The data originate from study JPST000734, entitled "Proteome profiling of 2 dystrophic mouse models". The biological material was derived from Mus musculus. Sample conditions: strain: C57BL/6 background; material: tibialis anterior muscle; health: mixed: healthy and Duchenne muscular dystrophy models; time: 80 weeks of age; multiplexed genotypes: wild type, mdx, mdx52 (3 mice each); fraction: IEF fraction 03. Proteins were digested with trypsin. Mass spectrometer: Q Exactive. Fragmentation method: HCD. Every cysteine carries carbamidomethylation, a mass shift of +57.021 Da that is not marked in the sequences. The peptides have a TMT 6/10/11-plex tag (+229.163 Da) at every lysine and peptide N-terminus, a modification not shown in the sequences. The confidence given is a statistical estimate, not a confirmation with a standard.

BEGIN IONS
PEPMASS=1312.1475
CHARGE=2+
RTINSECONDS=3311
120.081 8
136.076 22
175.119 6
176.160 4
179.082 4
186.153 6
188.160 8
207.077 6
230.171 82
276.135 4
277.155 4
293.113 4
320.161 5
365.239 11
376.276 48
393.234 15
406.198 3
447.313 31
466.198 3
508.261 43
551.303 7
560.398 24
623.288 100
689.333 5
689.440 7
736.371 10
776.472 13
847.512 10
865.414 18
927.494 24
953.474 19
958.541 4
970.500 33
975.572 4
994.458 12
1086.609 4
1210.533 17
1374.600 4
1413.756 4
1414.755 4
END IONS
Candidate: YDDIEETN(deam)YFQQASELAK, 95%
PTMs: deamidation on N8 | Calculated monoisotopic mass: 2622.2743 Da | Precursor mass error: +2.3 ppm | Matched intensity: 77% | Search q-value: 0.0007 | Protein match: NADH-ubiquinone oxidoreductase 75 kDa subunit, mitochondrial (Ndufs1, Q91VD9) | Residues: 656-673
Interpreted peaks: 120.08 [Imm-F], 136.08 [Imm-Y], 230.17 [cleaved tag], 276.14 [int FQ], 365.24 [a1], 376.28 [y1], 393.23 [b1], 447.31 [y2], 508.26 [b2], 560.40 [y3], 623.29 [b3], 689.44 [y4], 736.37 [b4], 776.47 [y5], 847.51 [y6], 865.41 [b5], 958.54 [y7-NH3], 975.57 [y7], 994.46 [b6], 1086.61 [y8-NH3], 1210.53 [b8], 1413.76 [y10], 1414.76 [y10 13C]